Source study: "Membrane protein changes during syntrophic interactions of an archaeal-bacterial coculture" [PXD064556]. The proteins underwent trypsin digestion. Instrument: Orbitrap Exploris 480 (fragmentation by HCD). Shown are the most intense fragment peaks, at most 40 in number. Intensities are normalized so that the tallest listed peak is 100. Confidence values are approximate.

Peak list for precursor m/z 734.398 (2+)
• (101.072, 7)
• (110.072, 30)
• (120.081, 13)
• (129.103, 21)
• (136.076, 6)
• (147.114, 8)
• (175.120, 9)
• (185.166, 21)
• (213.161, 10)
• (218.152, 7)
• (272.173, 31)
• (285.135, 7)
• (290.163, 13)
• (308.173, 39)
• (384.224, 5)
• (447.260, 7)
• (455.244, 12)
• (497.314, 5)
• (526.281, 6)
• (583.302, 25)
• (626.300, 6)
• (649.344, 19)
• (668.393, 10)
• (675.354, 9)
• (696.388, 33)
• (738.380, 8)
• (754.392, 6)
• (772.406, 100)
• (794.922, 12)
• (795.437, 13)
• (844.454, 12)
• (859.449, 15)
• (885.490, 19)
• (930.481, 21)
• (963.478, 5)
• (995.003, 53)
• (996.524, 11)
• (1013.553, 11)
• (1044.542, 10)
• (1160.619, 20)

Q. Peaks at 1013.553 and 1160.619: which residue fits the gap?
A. The gap amounts to 147.066; the matching residue is phenylalanine (F) at residue mass 147.068.

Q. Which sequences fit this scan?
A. GLHFQLPPMTQAK
Chance of being right: 0.99

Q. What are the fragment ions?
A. {"imm. Q": 101.07, "imm. H": 110.07, "imm. F": 120.08, "y1-H2O": 129.10, "y1": 147.11, "y2": 218.15, "HF internal": 285.14, "b3-H2O": 290.16, "b3": 308.17, "y4": 447.26, "b4": 455.24, "LHFQ internal": 526.28, "b5": 583.30, "PPMTQA internal": 626.30, "y11++": 649.34, "a6": 668.39, "y6": 675.35, "b6": 696.39, "y7-H2O": 754.39, "y7": 772.41, "y8": 885.49, "y9-NH3": 996.52, "y9": 1013.55, "y10": 1160.62}

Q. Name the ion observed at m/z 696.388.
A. Peak at m/z 696.388, assigned b6: the first 6 residues (GLHFQL), charge 1+.

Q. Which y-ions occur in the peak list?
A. y1, y2, y4, y6, y7, y8, y9, y10 and y11.

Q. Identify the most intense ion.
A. m/z 772.406, ion y7, the last 7 residues (PPMTQAK), charge 1+.